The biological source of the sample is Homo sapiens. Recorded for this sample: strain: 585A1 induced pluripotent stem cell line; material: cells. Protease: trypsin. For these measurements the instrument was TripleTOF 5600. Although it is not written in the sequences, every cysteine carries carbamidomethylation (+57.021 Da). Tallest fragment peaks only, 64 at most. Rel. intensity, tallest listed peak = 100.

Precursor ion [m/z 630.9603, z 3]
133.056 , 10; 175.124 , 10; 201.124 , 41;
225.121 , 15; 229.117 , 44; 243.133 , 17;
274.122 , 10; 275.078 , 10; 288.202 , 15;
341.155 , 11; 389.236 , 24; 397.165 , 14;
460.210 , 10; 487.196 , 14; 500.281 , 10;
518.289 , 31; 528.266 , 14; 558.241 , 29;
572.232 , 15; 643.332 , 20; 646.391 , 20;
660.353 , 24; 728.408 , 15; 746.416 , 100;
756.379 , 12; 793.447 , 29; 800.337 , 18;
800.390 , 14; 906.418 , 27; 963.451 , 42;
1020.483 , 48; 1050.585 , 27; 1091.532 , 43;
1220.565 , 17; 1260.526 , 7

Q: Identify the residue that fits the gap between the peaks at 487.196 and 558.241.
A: Observed difference: 71.045. Matching residue: alanine (A). Residue mass: 71.037.

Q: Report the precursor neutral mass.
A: Evaluating 3 × (m/z − 1.00728) gives 1889.859 Da.

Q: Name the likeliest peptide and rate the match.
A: DLEEALEAGGCDLETLR (99%)

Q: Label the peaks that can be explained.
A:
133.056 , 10 [unassigned]; 175.124 , 10 [unassigned]; 201.124 , 41 [a2];
225.121 , 15 [unassigned]; 229.117 , 44 [b2]; 243.133 , 17 [internal LE];
274.122 , 10 [unassigned]; 275.078 , 10 [unassigned]; 288.202 , 15 [y2];
341.155 , 11 [unassigned]; 389.236 , 24 [unassigned]; 397.165 , 14 [unassigned];
460.210 , 10 [unassigned]; 487.196 , 14 [b4]; 500.281 , 10 [y4-H2O];
518.289 , 31 [y4]; 528.266 , 14 [unassigned]; 558.241 , 29 [b5];
572.232 , 15 [unassigned]; 643.332 , 20 [unassigned]; 646.391 , 20 [unassigned];
660.353 , 24 [unassigned]; 728.408 , 15 [y6-H2O]; 746.416 , 100 [y6];
756.379 , 12 [unassigned]; 793.447 , 29 [unassigned]; 800.337 , 18 [unassigned];
800.390 , 14 [unassigned]; 906.418 , 27 [y7]; 963.451 , 42 [y8];
1020.483 , 48 [y9]; 1050.585 , 27 [unassigned]; 1091.532 , 43 [y10];
1220.565 , 17 [y11]; 1260.526 , 7 [b12]

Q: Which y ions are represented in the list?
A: y2, y4, y6, y7, y8, y9, y10 and y11.

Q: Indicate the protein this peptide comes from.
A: TBC1 domain family member 23 (TBC1D23, Q9NUY8), residues 21 to 37.

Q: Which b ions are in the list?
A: b2, b4, b5 and b12.